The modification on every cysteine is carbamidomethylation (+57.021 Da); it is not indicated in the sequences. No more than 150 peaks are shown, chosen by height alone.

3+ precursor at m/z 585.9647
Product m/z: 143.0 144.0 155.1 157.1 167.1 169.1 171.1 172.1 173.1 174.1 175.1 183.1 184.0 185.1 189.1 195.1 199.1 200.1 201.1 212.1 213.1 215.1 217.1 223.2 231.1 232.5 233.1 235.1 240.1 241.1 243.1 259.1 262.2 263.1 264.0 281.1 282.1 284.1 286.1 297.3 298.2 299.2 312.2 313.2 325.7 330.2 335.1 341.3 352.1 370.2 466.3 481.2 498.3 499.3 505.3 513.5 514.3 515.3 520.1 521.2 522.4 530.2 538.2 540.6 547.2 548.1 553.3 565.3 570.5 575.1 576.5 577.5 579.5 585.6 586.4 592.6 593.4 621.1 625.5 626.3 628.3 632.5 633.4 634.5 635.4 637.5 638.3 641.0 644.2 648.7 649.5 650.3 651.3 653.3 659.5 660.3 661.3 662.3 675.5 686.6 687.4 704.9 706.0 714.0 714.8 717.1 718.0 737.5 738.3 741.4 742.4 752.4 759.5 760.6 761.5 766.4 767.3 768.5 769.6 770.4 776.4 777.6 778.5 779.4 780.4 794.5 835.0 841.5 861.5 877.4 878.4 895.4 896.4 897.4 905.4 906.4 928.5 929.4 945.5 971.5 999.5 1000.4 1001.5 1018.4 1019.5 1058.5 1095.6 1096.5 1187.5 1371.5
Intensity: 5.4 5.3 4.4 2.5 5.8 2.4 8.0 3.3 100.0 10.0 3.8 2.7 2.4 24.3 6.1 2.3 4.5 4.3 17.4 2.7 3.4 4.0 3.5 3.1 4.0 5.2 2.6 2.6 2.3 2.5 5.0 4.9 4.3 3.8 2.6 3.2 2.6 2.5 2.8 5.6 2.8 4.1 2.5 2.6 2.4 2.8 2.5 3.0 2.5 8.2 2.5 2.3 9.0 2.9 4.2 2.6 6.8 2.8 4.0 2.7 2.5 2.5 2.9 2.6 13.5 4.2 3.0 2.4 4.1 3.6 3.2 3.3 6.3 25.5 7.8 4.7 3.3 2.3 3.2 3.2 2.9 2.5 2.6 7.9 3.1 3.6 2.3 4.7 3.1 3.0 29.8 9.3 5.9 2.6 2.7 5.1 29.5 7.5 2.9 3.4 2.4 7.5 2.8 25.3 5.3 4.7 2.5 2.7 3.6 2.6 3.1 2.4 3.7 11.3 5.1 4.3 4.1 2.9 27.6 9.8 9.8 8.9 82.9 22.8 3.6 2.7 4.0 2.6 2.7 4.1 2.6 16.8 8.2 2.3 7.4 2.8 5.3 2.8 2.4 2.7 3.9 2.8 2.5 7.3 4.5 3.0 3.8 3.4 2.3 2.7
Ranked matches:
* SLEELR(+10.01)LEDYQANR(+10.01) [confident, 99%]
Theoretical neutral mass: 1754.8702 Da | Precursor error: +1.2 ppm | Cleavages seen: 11 of 13 | Protein match: Nuclear pore complex protein Nup98-Nup96 (NUP98, P52948) | Protein's organism: Homo sapiens | Neutral mass: 1754.872 Da | Order not shown by the fragments: S1-L2, L5-R6
Assigned peaks:
173.1: a2
185.1: y1
201.1: b2
299.2: y2
312.2: b3-H2O
330.2: b3
370.2: y3
498.3: y4
499.3: y4 13C
649.5: y10^2
661.3: y5
662.3: y5 13C
714.0: y11^2
738.3: b6
769.6: y12-H2O^2
776.4: y6
778.5: y12^2
905.4: y7
906.4: y7 13C
1018.4: y8
1019.5: y8 13C
1095.6: b9

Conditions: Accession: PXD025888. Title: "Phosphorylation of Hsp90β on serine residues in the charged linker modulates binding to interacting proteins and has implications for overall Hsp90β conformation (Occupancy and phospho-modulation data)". The sample was taken from Homo sapiens. Source instrument: Orbitrap Fusion. Fragment m/z values are accurate only to about 0.5.